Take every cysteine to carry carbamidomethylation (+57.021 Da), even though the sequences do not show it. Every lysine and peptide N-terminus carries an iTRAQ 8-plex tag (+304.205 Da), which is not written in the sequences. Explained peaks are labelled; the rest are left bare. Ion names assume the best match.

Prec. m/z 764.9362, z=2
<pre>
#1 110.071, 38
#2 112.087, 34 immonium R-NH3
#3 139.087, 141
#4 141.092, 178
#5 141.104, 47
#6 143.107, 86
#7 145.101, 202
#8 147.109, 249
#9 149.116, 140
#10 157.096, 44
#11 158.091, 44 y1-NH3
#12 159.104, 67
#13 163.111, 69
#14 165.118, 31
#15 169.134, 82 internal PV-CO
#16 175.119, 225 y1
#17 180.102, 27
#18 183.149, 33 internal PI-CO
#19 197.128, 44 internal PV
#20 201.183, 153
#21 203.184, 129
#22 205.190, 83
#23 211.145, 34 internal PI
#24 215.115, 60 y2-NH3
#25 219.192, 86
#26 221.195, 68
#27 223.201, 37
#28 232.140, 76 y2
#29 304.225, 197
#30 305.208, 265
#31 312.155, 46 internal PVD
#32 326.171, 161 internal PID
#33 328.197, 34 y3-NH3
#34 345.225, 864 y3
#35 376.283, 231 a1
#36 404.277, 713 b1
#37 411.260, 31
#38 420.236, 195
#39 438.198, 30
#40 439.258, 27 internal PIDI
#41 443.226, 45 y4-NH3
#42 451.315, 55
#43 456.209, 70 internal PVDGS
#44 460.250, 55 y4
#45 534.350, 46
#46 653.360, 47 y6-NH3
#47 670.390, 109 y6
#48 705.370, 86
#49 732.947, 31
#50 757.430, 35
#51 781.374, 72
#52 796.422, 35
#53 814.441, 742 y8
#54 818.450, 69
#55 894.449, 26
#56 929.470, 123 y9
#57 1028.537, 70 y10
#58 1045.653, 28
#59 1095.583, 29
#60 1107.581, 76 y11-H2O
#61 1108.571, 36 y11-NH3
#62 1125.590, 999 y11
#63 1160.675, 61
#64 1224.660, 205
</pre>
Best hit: VPVDGSPIDIGR
Confidence: very high
Other possibilities: n/a
Mods: only the fixed ones; Molecular formula: C60[13C]7H113N18[15N]O21; Calculated monoisotopic mass: 1527.8564 Da; Precursor error: +1.0 ppm; Share of listed intensity explained: 60%; Bond coverage: 9 of 11; Stretches of unproven order: G5-S6, P7-I8

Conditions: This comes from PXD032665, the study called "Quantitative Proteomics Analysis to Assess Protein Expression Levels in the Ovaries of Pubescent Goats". This one is from Capra hircus. Sample details: strain: Anhui white goat; material: ovary; itraq mix: prepubertal and pubertal ovaries. Digestion: trypsin. Acquired on Q Exactive HF.